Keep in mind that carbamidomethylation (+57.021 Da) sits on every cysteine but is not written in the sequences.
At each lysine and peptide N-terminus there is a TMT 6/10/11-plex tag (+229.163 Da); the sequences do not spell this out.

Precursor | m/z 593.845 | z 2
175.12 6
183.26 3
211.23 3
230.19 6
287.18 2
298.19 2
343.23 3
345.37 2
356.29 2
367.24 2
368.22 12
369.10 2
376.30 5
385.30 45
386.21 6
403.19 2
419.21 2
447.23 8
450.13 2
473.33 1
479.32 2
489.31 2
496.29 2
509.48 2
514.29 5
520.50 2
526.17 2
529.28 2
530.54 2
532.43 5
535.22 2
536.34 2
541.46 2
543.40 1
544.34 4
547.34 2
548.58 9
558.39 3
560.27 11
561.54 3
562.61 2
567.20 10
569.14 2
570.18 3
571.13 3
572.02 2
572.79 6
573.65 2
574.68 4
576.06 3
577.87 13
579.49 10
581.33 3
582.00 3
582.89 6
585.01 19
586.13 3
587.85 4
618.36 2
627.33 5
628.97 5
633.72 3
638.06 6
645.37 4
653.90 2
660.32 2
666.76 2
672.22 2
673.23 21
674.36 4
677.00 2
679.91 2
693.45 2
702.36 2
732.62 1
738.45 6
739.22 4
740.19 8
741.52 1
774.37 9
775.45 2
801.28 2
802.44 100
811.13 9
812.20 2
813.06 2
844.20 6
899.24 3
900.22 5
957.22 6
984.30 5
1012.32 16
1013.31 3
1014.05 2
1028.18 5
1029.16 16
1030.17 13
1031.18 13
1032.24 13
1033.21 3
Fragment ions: y1 = 175.12 | y3 = 385.30 | y4 = 514.29 | y5 = 627.33 | b1 = 287.18 | b2 = 447.23 | b3 = 560.27 | b4 = 673.23 | b5 = 802.44 | y3-18 = 367.24 | y3-17 = 368.22 | y4-18 = 496.29 | a4 = 645.37 | precursor-18^2 = 585.01 | y3-17 isotope = 369.10 | y3 isotope = 386.21 | b4 isotope = 674.36
Match: GCLLEPIR
Reliability: confident
Chemical formula: C49[13C]4H92N13[15N]O14S
Calculated monoisotopic mass: 1185.6743 Da
Explained intensity: 43%
Cleavages seen: 6 of 7
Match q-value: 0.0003
From protein: Laminin subunit alpha-1 (LAMA1, P25391)
Organism: Homo sapiens
Residues whose order the peaks leave open: P6-I7

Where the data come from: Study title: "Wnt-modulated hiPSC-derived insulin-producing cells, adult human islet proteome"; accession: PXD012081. The specimen is from Homo sapiens. Recorded for this sample: run type: fraction series; material: hiPSC-derived pancreatic endocrine cells and adult pancreatic islets (mixed in TMT pool); extract: basic pH reversed-phase peptide fraction. The protease used was trypsin. Instrument: Orbitrap Fusion, CID. Fragment tolerance: 0.5 m/z.